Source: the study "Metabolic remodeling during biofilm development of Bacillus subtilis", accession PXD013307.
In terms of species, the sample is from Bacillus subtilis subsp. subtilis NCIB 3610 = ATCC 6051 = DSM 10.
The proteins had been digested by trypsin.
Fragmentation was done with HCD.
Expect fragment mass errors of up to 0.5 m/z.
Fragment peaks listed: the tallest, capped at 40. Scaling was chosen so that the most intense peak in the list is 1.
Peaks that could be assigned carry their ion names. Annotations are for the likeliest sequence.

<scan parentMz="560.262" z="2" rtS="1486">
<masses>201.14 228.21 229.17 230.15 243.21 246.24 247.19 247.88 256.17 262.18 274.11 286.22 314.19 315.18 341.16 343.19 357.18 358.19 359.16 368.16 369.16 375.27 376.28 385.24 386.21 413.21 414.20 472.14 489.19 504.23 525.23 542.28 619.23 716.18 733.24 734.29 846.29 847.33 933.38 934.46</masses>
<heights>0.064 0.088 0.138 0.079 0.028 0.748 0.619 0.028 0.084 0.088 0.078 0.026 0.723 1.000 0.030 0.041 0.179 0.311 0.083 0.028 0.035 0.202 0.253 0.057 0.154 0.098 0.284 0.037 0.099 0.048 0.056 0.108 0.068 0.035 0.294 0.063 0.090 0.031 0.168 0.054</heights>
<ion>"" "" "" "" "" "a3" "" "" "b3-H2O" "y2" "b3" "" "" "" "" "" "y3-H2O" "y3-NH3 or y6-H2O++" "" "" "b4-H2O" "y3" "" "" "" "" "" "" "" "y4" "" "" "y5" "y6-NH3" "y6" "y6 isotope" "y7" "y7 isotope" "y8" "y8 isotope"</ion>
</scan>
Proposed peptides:
- DASINDEIDK (prob. 99%)
Mods: none | Formula: C45H74N12O21 | Monoisotopic mass: 1118.5091 Da | Matched intensity: 38% | Bonds covered: 7 of 9 | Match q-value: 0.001 | Protein match: UvrABC system protein B (uvrB, P37954) | Protein's organism: Bacillus subtilis | Precursor neutral mass: 1118.509 Da | Order not shown by the fragments: D1-A2, D9-K10